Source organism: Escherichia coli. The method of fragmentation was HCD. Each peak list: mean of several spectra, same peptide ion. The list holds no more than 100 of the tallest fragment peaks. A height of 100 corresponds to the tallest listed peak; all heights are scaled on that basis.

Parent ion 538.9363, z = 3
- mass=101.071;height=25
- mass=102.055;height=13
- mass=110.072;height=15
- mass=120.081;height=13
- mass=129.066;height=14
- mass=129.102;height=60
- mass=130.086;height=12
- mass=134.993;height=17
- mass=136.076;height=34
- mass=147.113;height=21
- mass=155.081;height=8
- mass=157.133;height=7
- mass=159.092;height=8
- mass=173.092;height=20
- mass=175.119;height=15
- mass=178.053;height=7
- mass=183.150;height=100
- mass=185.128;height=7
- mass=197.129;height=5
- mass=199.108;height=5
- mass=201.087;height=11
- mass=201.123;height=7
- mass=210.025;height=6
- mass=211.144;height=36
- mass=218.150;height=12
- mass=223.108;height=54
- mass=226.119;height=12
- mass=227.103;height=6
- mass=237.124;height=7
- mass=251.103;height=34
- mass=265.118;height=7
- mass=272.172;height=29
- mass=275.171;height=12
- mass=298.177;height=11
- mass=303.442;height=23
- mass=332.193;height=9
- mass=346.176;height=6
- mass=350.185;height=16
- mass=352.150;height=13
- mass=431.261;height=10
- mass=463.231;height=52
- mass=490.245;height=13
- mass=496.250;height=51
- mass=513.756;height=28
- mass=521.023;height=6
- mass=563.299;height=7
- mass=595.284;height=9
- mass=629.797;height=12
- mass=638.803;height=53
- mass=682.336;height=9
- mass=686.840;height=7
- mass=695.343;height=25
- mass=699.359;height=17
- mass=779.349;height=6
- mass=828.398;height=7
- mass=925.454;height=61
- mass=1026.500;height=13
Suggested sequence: GAPLSYTPEHMVNAK [0.99]
PTMs: none; Molecular formula: C71H111N19O22S; Calculated monoisotopic mass: 1613.7872 Da; Share of listed intensity explained: 79%; Backbone bonds with an ion: 12 of 14; Residues the ladder does not order: G1-A2, H10-M11
Peaks accounted for:
183.150,internal PL-CO
925.454,y8
129.102,y1-H2O
223.108,internal SY-CO
638.803,y11 2+
463.231,y8 2+
496.250,y13 3+
211.144,internal PL
136.076,imm(Y)
251.103,internal SY
513.756,y9 2+
695.343,y12 2+
101.071,a2
147.113,y1
699.359,y6
350.185,y6 2+
110.072,imm(H)
129.066,b2
1026.500,y9
102.055,imm(E)
352.150,internal SYT
130.086,y1-NH3
226.119,b3
629.797,y11-H2O 2+
218.150,y2
298.177,internal PLS
431.261,y4
682.336,y6-NH3
595.284,y10 2+
332.193,y3
265.118,internal YT
201.123,y2-NH3
828.398,y7
237.124,internal YT-CO
227.103,internal PE
199.108,internal TP